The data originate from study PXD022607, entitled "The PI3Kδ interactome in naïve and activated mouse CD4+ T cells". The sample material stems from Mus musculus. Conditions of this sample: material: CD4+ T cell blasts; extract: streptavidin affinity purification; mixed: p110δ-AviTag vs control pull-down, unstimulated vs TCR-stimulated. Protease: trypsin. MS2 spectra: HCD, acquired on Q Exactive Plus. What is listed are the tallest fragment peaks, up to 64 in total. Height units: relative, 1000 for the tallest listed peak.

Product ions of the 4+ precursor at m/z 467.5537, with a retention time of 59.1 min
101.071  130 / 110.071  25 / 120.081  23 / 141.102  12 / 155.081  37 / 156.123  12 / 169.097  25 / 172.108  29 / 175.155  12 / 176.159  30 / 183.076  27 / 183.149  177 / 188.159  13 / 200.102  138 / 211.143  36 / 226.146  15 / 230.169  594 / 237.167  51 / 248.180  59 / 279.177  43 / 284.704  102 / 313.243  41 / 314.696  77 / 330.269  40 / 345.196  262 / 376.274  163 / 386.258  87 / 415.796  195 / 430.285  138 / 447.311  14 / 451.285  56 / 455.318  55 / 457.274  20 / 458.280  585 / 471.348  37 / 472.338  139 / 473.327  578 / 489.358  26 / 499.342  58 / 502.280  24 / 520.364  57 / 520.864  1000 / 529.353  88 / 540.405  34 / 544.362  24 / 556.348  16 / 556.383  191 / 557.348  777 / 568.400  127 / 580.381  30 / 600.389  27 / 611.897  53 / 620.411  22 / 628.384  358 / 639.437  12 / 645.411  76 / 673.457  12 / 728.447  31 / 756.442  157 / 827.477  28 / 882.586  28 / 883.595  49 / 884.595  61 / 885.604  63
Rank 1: [TMT6plex]-DLVAQAPLK[TMT6plex]PK[TMT6plex] (near certain, 99%)
Chemical formula: C78[13C]12H154N17[15N]3O21
Mass error: -2.9 ppm
Share of listed intensity explained: 83%
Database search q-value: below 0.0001
From protein: Metastasis-associated protein MTA2 (Mta2, Q9R190)
Ion assignments: y1 (376.274) | y2 (473.327) | y2(2+) (237.167) | y3(2+) (415.796) | y4(2+) (472.338) | y5(2+) (520.864) | y6(2+) (556.383) | y7(2+) (620.411) | b1 (345.196) | b2 (458.280) | b3 (557.348) | b4 (628.384) | b5 (756.442) | b6 (827.477) | y2-H2O (455.318) | y7-NH3(2+) (611.897) | a2 (430.285) | a3 (529.353) | a4 (600.389) | a5 (728.447) | internal-AP-CO (141.102) | internal-AP (169.097) | internal-AQ-CO (172.108) | internal-PL-CO (183.149) | internal-AQ (200.102) | internal-PL (211.143) | internal-LK[TMT6plex] (471.348) | internal-PLK[TMT6plex] (568.400) | internal-APLK[TMT6plex] (639.437) | imm. Q (101.071) | tag ion (230.169)